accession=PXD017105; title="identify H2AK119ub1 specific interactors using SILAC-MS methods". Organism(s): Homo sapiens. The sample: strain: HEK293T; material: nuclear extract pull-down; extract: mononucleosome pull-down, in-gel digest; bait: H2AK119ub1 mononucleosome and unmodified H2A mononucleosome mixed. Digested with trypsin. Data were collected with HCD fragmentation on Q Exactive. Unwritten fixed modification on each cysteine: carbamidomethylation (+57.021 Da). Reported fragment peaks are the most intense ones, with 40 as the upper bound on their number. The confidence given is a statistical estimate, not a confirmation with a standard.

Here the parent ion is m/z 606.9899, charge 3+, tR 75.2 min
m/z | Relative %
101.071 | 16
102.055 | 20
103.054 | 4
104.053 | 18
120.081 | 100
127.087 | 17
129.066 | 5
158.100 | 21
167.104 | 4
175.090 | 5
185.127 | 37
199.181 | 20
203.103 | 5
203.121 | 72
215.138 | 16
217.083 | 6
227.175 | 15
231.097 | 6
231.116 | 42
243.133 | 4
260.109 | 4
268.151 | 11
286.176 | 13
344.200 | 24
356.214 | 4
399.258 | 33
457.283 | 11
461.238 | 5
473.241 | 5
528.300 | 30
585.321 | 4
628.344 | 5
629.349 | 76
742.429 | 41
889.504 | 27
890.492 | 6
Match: MVLLESEQFLTELTR[Label:13C(6)15N(4)] (confidence 99%)
Mods: a heavy SILAC label on R15 | Chemical formula: C74[13C]6H133N15[15N]4O26S | Backbone bonds with an ion: 10 of 14 | Protein match: Signal recognition particle 14 kDa protein (SRP14, P37108) | Organism: Homo sapiens | Precursor neutral mass: 1817.948 Da | Order not fixed by the main ion series: M1-V2, E5-Q8
Ions assigned: y1 at 185.127, y2 at 286.176, y3 at 399.258, y4 at 528.300, y5 at 629.349, y6 at 742.429, y7 at 889.504, b2 at 231.116, b3 at 344.200, b4 at 457.283, a2 at 203.121, internal-LL-CO at 199.181, internal-TE-CO at 203.103, internal-LT at 215.138, internal-ES at 217.083, internal-LL at 227.175, internal-TE at 231.097, internal-LE at 243.133, imm(Q) at 101.071, imm(E) at 102.055, imm(M) at 104.053, imm(F) at 120.081